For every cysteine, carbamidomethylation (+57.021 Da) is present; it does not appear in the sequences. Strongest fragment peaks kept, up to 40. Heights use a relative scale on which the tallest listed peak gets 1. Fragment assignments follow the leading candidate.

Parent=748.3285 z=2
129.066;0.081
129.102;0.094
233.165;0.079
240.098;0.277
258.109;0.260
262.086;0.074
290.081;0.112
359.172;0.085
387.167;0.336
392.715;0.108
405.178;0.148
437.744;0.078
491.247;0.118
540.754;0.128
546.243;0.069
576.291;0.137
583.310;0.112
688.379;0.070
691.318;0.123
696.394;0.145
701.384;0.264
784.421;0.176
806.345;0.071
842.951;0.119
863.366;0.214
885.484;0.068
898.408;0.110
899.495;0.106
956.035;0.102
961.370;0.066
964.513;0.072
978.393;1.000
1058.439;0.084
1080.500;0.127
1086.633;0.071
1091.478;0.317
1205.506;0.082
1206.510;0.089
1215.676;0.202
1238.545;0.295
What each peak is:
576.29: y4
691.32: y5 +D
806.35: y6 +D
863.37: y7 +G
978.39: y8 +D
1091.48: y9 +L
546.24: y9++
1238.55: y10 +F
258.11: b2 +EQ
405.18: b3 +F
961.37: y8-NH3
240.10: b2-H2O
387.17: b3-H2O
Candidate peptides:
1. EQFLDGDDWTNR 99%
PTMs: none; Formula: C64H90N18O24; Monoisotopic mass: 1494.6375 Da; Mass error: +3.3 ppm; Matched intensity: 53%; Backbone bonds with an ion: 7 of 11; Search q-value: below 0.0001; Neutral mass: 1494.642 Da

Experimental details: Species: Cricetulus griseus. Experimental condition: strain: CHO-K1GS (non-antibody producing); material: cell pellet; medium: CD FortiCHO with 4 mM L-glutamine; treatment: cycloheximide before harvest; dose: 100 µg/ml for 5 min; time: 96 h (exponential phase). Protease for the digest: trypsin. How were the spectra acquired? On Orbitrap Eclipse, using HCD.